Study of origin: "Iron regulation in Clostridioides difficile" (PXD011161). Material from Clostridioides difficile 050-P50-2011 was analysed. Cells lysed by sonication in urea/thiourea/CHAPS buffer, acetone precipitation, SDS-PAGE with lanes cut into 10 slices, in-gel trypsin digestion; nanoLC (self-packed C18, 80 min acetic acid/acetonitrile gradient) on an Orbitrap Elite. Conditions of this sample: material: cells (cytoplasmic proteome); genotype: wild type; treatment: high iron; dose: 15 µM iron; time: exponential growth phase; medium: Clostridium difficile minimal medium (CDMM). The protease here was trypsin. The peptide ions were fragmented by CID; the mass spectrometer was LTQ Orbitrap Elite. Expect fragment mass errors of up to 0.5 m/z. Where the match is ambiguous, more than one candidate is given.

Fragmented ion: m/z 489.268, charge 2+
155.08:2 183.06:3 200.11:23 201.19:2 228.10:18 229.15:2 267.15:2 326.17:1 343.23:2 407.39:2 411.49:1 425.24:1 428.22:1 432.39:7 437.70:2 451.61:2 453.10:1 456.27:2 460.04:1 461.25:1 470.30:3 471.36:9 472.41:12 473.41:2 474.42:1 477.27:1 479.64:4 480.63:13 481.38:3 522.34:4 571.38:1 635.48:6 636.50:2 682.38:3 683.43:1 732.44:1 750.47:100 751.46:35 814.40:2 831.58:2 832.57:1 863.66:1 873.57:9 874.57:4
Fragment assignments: 750.47 y6, 751.46 y6 13C, 200.11 a2, 228.10 b2, 480.63 p-H2O^2, 432.39 y7^2, 635.48 y5, 522.34 y4, 343.23 b3, 831.58 b7, 636.50 y5 13C, 832.57 b7 13C, 571.38 b5
Proposed peptide: NIDLDFIK [confident, 99%]
Chemical formula: C45H72N10O14 | Neutral mass: 976.521 Da | Residues the ladder does not order: F6-I7